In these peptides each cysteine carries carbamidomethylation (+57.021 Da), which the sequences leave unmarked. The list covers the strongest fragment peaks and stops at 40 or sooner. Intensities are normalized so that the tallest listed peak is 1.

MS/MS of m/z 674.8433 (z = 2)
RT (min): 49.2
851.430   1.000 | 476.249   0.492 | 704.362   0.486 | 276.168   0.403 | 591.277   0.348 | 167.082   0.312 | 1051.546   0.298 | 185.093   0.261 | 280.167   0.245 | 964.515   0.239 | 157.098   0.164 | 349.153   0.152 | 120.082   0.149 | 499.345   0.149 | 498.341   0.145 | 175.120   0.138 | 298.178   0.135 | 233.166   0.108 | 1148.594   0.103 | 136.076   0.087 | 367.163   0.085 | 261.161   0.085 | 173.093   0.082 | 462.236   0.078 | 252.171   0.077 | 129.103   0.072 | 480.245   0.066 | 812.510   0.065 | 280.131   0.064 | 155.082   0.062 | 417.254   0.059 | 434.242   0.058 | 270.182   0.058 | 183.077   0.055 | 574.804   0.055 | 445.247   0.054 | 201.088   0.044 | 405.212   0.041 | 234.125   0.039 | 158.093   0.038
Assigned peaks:
- immonium F, 120.082
- int PS-CO, 157.098
- y1-NH3, 158.093
- int PS-H2O, 167.082
- a2, 173.093
- y1, 175.120
- b2-H2O, 183.077
- int PS, 185.093
- b2, 201.088
- int IF-CO, 233.166
- int IF, 261.161
- y2, 276.168
- b3-H2O, 280.131
- int PSI-H2O, 280.167
- int PSI, 298.178
- b4-H2O, 367.163
- y3, 405.212
- int PSIF, 445.247
- y4, 476.249
- b5-H2O, 480.245
- y10(2+), 574.804
- y5, 591.277
- y6, 704.362
- y7, 851.430
- y8, 964.515
- y9, 1051.546
- y10, 1148.594
Best match: EAPSIFLDAETR, near certain
Modified residues: none
Theoretical neutral mass: 1347.6670 Da
Precursor mass error: +3.7 ppm
Matched intensity: 83%
Bonds covered: 10 of 11
Protein's organism: Homo sapiens
Residues whose order the peaks leave open: E1-A2

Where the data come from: The material is from Homo sapiens. Which fragmentation method? HCD.